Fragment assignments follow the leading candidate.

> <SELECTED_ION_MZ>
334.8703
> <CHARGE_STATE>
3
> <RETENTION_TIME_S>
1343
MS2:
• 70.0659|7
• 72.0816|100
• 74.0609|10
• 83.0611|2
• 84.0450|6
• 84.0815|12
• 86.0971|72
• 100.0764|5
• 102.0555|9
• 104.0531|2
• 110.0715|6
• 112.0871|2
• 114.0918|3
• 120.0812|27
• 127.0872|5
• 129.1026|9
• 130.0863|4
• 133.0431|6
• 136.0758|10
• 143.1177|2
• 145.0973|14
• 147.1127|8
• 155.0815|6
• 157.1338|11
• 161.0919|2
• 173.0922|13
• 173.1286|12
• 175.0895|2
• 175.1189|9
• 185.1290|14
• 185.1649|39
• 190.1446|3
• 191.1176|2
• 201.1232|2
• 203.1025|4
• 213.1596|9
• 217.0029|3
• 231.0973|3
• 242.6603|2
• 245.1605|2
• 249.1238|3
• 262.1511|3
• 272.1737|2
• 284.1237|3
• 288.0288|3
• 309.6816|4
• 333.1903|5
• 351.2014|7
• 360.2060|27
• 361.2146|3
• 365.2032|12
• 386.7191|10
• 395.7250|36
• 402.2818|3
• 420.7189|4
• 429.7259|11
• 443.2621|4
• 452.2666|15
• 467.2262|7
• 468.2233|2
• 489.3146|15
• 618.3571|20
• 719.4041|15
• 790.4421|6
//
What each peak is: [(147.1127, "y1 +K"), (74.0609, "y1 2+"), (402.2818, "y3 +VR"), (489.3146, "y4 +S"), (245.1605, "y4 2+"), (618.3571, "y5 +E"), (309.6816, "y5 2+"), (719.4041, "y6 +T"), (360.2060, "y6 2+"), (790.4421, "y7 +A"), (395.7250, "y7 2+"), (452.2666, "y8 2+ +L"), (213.1596, "b2 +VL"), (129.1026, "y1-H2O"), (130.0863, "y1-NH3"), (351.2014, "y6-H2O 2+"), (386.7191, "y7-H2O 2+"), (443.2621, "y8-H2O 2+"), (185.1649, "a2"), (145.0973, "internal-AT-CO"), (155.0815, "internal-AT-H2O"), (157.1338, "internal-LA-CO"), (173.0922, "internal-AT"), (185.1290, "internal-LA"), (203.1025, "internal-TE-CO"), (231.0973, "internal-TE"), (72.0816, "imm(V)"), (84.0450, "imm(E-H2O)"), (84.0815, "imm(K-NH3)"), (86.0971, "imm(L/I)"), (102.0555, "imm(E)"), (112.0871, "imm(R-NH3)")]
Candidate sequences:
1. VLATESVRK (99%)
Molecular formula: C43H79N13O14 | Mass error: +2.1 ppm | Explained intensity: 75% | Backbone bonds with an ion: 7 of 8 | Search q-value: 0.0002 | Protein's organism: Pristionchus pacificus | Measured neutral mass: 1001.589 Da

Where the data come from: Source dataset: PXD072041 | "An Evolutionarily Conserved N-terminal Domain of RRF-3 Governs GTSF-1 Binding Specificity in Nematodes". Organisms in this study: Caenorhabditis briggsae and Pristionchus pacificus. Sample conditions: material: whole animals (gravid adults); genotype: wild type; treatment: IgG control (rabbit IgG); time: adult; extract: immunoprecipitation. The digesting enzyme was trypsin. Precursors were fragmented using HCD; instrument: Q Exactive Plus.